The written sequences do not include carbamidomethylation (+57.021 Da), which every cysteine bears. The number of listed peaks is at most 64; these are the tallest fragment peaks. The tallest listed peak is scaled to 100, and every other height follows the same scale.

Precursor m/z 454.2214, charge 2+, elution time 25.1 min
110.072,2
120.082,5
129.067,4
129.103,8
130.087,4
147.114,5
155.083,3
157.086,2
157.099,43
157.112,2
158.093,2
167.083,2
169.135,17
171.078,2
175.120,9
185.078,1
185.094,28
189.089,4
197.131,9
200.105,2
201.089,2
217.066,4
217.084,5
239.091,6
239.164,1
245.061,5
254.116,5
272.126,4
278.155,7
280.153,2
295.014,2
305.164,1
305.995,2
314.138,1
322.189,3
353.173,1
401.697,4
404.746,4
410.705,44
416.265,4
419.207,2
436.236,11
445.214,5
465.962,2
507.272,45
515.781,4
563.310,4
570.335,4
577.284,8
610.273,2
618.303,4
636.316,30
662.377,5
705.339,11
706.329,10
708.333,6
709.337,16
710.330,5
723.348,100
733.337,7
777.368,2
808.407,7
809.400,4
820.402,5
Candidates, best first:
  SPSEANFR	confident
Mods: none
Elemental formula: C38H58N12O14
Precursor error: +9.6 ppm
Protein match: Aminopeptidase O (AOPEP, Q8N6M6)
Location: 366-373
Species: Homo sapiens
Precursor neutral mass: 906.428 Da
Annotated peaks: imm F (120.082) | a2 (157.099) | y1-H2O (157.112) | y1-NH3 (158.093) | b2-H2O (167.083) | y1 (175.120) | b2 (185.094) | SE-CO internal (189.089) | EA internal (201.089) | SE internal (217.084) | b3-H2O (254.116) | b3 (272.126) | y2-NH3 (305.164) | PSE internal (314.138) | y2 (322.189) | y6-H2O^2 (353.173) | y7-H2O^2 (401.697) | y7^2 (410.705) | y3-NH3 (419.207) | y3 (436.236) | parent-H2O^2 (445.214) | y4 (507.272) | y5-H2O (618.303) | y5 (636.316) | y6-H2O (705.339) | y6 (723.348) | y7 (820.402)

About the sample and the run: Sampled organism(s): Homo sapiens. Tandem mass spectra were obtained by HCD.